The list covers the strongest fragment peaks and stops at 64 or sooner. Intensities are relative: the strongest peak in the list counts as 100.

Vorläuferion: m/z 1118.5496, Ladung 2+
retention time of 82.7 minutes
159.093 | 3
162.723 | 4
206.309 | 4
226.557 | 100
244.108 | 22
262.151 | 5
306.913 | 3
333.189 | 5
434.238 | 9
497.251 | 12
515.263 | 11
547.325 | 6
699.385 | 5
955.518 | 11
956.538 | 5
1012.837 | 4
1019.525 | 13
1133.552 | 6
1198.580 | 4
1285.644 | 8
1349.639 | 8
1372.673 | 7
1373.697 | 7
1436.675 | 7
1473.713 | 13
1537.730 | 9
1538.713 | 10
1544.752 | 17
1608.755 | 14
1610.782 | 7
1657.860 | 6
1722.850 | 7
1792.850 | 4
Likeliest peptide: GWVTAIATSSENPDM(+15.99)ILTASR
ID confidence: very strong
Calculated monoisotopic mass: 2235.0841 Da
Mass error: +0.2 ppm
Explained intensity: 50%
Peak identities:
159.093,imm(W)
244.108,b2
262.151,y2
333.189,y3
434.238,y4
497.251,b5-H2O
515.263,b5
547.325,y5
699.385,b7
955.518,y9-CH4SO
1019.525,y9
1133.552,y10
1285.644,y12-CH4SO
1349.639,y12
1372.673,y13-CH4SO
1436.675,y13
1537.730,y14
1544.752,y15-CH4SO
1608.755,y15

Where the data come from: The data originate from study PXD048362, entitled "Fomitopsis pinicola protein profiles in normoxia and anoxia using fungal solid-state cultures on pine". The sample derives from Fomitopsis pinicola. Digestion enzyme: trypsin. Source instrument: Orbitrap Exploris 480.